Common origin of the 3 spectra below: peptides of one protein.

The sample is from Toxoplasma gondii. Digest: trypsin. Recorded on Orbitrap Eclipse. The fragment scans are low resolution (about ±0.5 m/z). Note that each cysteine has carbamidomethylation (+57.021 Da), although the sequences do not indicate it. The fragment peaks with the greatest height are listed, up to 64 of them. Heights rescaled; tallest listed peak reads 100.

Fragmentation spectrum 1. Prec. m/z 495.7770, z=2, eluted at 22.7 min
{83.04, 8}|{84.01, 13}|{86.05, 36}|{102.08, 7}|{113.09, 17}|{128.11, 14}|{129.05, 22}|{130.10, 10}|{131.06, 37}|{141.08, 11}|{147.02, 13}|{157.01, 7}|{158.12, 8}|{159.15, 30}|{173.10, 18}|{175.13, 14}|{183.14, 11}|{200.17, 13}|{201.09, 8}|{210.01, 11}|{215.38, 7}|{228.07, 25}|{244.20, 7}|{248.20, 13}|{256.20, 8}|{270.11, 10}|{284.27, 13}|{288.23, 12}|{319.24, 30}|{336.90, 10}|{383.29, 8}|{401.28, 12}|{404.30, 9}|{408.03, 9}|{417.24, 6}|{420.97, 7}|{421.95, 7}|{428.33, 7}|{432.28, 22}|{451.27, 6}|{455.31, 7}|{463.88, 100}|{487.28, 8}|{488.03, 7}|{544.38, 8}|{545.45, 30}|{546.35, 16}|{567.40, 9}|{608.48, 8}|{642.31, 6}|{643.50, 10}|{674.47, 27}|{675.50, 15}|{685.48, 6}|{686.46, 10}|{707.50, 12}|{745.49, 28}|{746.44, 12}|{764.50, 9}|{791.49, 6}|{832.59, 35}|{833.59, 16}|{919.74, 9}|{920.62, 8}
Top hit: ASSAELLATK
Conf.: 99%
Annotated peaks: 147.02 -> y1 +K, 248.20 -> y2 +T, 319.24 -> y3 +A, 432.28 -> y4 +L, 545.45 -> y5 +L, 674.47 -> y6 +E, 745.49 -> y7 +A, 832.59 -> y8 +S, 417.24 -> y8 2+, 159.15 -> b2 +AS, 129.05 -> y1-H2O, 451.27 -> y9-H2O 2+, 141.08 -> b2-H2O, 228.07 -> b3-H2O, 428.33 -> b5-H2O, 131.06 -> a2, 86.05 -> immonium L/I, 675.50 -> y6 isotope, 746.44 -> y7 isotope, 833.59 -> y8 isotope

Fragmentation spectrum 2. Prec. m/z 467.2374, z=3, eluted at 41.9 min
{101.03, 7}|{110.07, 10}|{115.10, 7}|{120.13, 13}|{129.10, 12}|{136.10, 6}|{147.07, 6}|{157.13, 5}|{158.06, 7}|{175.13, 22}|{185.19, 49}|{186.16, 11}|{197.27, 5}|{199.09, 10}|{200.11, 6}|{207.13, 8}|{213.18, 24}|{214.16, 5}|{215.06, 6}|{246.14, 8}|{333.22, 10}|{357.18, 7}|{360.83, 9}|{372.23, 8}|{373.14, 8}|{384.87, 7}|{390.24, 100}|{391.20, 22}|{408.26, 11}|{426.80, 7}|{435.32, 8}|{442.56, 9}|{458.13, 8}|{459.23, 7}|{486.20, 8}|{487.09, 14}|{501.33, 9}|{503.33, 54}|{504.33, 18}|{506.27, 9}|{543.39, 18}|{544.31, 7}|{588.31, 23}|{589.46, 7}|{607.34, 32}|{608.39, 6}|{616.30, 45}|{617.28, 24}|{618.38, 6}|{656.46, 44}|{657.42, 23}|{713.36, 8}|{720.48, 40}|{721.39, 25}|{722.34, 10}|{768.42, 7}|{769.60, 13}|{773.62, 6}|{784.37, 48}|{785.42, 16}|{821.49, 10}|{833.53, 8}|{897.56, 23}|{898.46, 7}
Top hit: SFDHEPALLGSAR
Conf.: 99%
Annotated peaks: 175.13 -> y1 +R, 246.14 -> y2 +A, 333.22 -> y3 +S, 390.24 -> y4 +G, 503.33 -> y5 +L, 487.09 -> b4, 616.30 -> b5 +E, 713.36 -> b6 +P, 357.18 -> b6 2+, 784.37 -> b7 +A, 897.56 -> b8 +L, 157.13 -> y1-H2O, 372.23 -> y4-H2O, 207.13 -> a2, 588.31 -> a5, 110.07 -> immonium H, 120.13 -> immonium F, 391.20 -> y4 isotope, 504.33 -> y5 isotope, 617.28 -> b5 isotope, 785.42 -> b7 isotope, 898.46 -> b8 isotope

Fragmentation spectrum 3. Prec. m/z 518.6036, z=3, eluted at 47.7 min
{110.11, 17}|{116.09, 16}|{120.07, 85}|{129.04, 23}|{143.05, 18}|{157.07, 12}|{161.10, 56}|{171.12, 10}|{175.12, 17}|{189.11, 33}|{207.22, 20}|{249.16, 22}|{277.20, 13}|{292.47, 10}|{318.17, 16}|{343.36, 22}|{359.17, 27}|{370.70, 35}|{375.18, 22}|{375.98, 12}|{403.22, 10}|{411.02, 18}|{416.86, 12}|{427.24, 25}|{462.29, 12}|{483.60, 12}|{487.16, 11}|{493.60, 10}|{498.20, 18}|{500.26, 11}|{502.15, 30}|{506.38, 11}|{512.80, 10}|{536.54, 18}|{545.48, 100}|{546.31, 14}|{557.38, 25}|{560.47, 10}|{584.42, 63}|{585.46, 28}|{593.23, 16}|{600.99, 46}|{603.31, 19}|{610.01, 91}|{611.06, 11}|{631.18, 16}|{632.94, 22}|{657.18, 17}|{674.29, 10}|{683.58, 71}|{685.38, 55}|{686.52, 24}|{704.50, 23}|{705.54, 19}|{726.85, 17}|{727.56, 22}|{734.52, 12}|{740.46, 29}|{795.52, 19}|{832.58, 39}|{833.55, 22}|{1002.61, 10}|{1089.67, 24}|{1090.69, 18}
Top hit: TSFESGLFTPKPSR
Conf.: 99%
Annotated peaks: 175.12 -> y1 +R, 359.17 -> y3 +PS, 584.42 -> y5 +PK, 685.38 -> y6 +T, 343.36 -> y6 2+, 832.58 -> y7 +F, 416.86 -> y7 2+, 1002.61 -> y9 +GL, 502.15 -> y9 2+, 1089.67 -> y10 +S, 545.48 -> y10 2+, 610.01 -> y11 2+ +E, 683.58 -> y12 2+ +F, 726.85 -> y13 2+ +S, 189.11 -> b2 +TS, 600.99 -> y11-H2O 2+, 171.12 -> b2-H2O, 318.17 -> b3-H2O, 161.10 -> a2, 512.80 -> prec-H2O 3+, 120.07 -> immonium F, 585.46 -> y5 isotope, 686.52 -> y6 isotope, 833.55 -> y7 isotope, 1090.69 -> y10 isotope

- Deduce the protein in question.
  Uncharacterized protein (TGME49_229640, S8F075).

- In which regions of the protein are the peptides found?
  SFDHEPALLGSAR (427-439), TSFESGLFTPKPSR (815-828), ASSAELLATK (1205-1214).

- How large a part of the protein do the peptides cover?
  The sequence coverage is 37 of 1274 residues, equal to 3%.